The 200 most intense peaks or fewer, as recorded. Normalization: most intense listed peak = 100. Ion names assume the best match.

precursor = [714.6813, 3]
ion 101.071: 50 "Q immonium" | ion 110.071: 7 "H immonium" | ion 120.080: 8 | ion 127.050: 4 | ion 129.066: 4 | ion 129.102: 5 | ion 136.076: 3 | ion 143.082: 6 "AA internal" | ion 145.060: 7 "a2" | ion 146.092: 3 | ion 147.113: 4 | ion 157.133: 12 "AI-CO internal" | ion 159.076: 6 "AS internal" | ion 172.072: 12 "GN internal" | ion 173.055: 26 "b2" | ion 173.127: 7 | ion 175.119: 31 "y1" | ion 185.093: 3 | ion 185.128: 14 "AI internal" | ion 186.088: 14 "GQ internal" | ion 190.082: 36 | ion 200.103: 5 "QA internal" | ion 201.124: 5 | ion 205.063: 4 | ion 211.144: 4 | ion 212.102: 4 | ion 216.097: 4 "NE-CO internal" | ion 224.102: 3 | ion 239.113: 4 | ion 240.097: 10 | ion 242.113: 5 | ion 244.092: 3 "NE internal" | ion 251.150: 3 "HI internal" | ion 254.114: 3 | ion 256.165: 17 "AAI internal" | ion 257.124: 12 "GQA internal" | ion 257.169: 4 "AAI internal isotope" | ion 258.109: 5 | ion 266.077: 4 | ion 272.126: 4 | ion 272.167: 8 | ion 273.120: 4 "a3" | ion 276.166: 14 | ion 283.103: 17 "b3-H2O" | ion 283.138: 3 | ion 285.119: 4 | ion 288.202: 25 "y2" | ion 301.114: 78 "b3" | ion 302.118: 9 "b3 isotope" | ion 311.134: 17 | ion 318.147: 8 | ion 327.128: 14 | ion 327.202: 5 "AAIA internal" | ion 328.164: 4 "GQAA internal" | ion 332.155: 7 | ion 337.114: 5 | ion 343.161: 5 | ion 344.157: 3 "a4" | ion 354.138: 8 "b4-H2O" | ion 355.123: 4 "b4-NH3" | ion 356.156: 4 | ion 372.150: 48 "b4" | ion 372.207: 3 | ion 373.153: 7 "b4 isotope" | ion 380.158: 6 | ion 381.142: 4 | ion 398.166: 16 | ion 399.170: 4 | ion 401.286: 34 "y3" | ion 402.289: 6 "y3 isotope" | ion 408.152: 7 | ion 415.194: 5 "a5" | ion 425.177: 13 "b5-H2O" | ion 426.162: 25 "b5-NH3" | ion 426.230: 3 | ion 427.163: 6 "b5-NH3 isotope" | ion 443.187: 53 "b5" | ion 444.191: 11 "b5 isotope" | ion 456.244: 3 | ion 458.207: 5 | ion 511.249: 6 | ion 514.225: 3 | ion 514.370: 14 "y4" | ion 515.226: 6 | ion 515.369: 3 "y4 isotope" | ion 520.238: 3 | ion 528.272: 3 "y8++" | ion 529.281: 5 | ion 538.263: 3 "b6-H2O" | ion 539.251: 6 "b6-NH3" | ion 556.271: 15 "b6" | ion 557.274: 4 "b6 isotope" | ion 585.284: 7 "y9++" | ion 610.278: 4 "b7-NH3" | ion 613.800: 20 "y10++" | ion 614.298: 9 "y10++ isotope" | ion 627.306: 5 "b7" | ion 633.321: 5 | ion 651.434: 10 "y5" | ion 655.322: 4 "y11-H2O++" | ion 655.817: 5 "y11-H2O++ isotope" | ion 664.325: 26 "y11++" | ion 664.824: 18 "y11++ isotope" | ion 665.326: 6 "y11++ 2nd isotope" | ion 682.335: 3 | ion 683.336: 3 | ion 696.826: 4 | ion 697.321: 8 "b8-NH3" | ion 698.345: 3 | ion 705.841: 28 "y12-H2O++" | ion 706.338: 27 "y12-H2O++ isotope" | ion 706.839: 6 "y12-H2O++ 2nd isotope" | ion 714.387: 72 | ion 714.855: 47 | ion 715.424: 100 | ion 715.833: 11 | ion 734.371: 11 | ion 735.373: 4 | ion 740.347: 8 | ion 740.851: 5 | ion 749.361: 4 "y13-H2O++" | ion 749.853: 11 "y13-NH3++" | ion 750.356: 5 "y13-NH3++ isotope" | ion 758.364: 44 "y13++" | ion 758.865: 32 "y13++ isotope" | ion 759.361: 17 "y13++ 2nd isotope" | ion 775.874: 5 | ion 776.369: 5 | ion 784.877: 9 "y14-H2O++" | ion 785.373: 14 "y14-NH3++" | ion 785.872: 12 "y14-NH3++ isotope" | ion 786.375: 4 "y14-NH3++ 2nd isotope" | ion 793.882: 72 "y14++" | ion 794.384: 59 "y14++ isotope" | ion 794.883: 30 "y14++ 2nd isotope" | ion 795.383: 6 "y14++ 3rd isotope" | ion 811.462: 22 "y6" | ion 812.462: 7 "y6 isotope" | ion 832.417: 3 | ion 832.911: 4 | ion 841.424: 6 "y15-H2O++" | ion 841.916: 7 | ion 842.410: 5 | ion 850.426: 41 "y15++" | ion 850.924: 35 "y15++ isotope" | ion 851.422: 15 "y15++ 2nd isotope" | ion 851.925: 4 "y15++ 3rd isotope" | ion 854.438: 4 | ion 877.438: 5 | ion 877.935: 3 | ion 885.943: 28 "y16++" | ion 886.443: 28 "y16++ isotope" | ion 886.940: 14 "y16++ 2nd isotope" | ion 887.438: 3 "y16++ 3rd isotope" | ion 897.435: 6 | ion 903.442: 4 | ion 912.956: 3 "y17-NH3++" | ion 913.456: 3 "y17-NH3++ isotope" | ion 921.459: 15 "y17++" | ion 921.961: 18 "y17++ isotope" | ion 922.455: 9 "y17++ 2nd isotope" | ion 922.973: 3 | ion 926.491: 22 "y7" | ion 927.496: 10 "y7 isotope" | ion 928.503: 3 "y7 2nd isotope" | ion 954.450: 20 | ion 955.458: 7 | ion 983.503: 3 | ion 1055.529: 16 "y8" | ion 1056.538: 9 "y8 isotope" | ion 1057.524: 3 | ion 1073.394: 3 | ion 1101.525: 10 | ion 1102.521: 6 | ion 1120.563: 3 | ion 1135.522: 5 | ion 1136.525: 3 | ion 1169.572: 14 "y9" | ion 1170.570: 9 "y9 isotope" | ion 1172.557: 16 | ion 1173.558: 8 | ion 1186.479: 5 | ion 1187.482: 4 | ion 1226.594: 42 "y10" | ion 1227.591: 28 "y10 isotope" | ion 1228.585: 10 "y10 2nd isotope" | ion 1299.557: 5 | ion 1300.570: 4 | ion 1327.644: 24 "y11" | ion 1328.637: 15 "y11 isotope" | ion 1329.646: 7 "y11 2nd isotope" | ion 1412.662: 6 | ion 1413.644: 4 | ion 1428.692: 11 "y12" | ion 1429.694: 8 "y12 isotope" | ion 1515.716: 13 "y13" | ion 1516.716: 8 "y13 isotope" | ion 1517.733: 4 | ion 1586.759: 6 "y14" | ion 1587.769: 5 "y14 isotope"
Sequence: DGQAAIASTTGNEDC[Carbamidomethyl]HIILR [confident]
Molecular formula: C87H144N28O33S
Observed mass: 2141.022 Da
Order not fixed by the main ion series: D1-G2

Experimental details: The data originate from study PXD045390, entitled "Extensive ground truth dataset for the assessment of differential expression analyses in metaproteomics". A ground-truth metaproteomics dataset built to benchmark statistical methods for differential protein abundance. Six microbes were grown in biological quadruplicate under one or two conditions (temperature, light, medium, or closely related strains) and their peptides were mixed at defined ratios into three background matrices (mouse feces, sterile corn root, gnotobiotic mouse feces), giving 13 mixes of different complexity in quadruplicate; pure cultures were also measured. Peptides were produced with trypsin as the protease. Run on Orbitrap Exploris 480, fragmented with HCD.